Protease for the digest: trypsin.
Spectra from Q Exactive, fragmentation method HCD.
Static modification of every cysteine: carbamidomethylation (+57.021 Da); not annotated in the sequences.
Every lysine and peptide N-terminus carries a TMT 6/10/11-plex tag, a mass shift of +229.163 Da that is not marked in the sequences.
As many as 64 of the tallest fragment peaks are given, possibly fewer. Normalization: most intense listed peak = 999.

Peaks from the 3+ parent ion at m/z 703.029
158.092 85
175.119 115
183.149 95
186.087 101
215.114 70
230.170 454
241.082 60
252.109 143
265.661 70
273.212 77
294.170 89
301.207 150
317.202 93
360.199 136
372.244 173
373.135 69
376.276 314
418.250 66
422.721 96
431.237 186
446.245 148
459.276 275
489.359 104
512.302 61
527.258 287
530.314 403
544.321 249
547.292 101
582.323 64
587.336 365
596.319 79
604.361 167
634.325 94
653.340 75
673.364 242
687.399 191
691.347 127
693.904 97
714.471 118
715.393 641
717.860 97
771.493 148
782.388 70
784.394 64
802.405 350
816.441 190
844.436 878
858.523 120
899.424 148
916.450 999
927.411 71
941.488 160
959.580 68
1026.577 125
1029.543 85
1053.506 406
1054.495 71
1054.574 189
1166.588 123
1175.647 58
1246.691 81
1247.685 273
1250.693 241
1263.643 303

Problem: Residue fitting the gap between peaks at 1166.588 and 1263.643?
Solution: Gap 97.055: proline (P), residue mass 97.053.

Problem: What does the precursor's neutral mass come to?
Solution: The m/z less the proton mass (1.00728), all multiplied by 3, is 2106.065 Da.

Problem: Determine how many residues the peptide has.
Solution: Peptide length = 19 residues.

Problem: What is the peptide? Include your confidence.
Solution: AASAGQEPLHNEELAGAGR
Posterior probability: 0.99

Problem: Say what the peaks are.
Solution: [(158.092, "y1-NH3"), (175.119, "y1"), (186.087, "int(GQ)"), (215.114, "y2-NH3"), (230.170, "cleaved tag"), (252.109, "int(HN)"), (273.212, "a1"), (301.207, "b1"), (360.199, "y4"), (372.244, "b2"), (373.135, "int(NEE)"), (431.237, "y5"), (459.276, "b3"), (512.302, "b4-H2O"), (527.258, "y10 2+"), (530.314, "b4"), (544.321, "y6"), (587.336, "b5"), (596.319, "b10 2+"), (653.340, "b11 2+"), (673.364, "y7"), (687.399, "a6"), (715.393, "b6"), (717.860, "b12 2+"), (782.388, "b13 2+"), (784.394, "y8-H2O"), (802.405, "y8"), (816.441, "a7"), (844.436, "b7"), (899.424, "y9-NH3"), (916.450, "y9"), (941.488, "b8"), (1026.577, "a9"), (1053.506, "y10"), (1054.574, "b9"), (1166.588, "y11"), (1263.643, "y12")]